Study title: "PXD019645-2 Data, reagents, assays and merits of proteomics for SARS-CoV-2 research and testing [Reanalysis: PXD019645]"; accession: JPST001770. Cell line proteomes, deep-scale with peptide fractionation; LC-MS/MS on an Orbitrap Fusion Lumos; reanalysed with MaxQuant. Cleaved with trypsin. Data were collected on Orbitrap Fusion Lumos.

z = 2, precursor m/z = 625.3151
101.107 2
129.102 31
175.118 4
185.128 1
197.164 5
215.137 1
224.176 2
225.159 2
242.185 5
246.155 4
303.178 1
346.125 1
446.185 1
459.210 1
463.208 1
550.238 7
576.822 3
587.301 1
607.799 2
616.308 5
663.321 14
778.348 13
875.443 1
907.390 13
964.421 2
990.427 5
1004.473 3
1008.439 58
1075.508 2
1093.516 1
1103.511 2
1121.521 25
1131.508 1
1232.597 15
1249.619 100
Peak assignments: 1249.619: parent; 1008.439: y8; 1121.521: y9; 663.321: y5; 778.348: y6; 907.390: y7; 550.238: y4; 616.308: parent-18^2; 242.185: b2; 990.427: y8-18; 175.118: y1; 1103.511: y9-18; 224.176: b2-18; 1075.508: b9; 101.107: a1; 225.159: b2-17; 587.301: b5; 446.185: y3-17; 463.208: y3; 346.125: internal TED; 303.178: y2; 215.137: internal LT; 459.210: internal LTED
Putative peptide: KLTEDLSC[+57.0215]QR
Probability: 0.99
Modified residues: carbamidomethylation on C8; Precursor mass error: +1.9 ppm; Share of listed intensity explained: 80%; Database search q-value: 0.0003; Neutral mass: 1248.616 Da; Stretches of unproven order: none